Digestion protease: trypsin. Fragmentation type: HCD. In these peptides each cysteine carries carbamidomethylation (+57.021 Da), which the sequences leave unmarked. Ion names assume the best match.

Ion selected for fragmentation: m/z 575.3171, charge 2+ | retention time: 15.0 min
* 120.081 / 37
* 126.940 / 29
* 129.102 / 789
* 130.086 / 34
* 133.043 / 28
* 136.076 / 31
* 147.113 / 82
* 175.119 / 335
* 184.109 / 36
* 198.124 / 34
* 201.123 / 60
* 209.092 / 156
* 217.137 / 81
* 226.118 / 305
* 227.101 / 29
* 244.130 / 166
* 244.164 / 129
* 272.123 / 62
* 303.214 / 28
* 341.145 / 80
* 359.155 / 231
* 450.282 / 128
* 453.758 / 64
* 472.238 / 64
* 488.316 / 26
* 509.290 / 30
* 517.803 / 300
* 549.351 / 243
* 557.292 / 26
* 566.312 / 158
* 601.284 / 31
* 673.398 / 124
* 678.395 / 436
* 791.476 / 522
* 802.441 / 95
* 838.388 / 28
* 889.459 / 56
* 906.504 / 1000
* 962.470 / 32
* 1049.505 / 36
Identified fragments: y1+ at 175.119, y2+ at 303.214, y3+ at 450.282, y4+ at 549.351, y5+ at 678.395, y6+ at 791.476, y7+ at 906.504, y7++ at 453.758, y8++ at 517.803, b2+ at 244.130, b3+ at 359.155, b4+ at 472.238, b5+ at 601.284, y8-NH3++ at 509.290, b2-H2O+ at 226.118, b2-NH3+ at 227.101, b3-H2O+ at 341.145, parent-H2O++ at 566.312, F immonium at 120.081
Plausible peptides:
- DKDLEVFKR, firm, 99%
Monoisotopic mass: 1148.6190 Da | Bonds covered: 8 of 8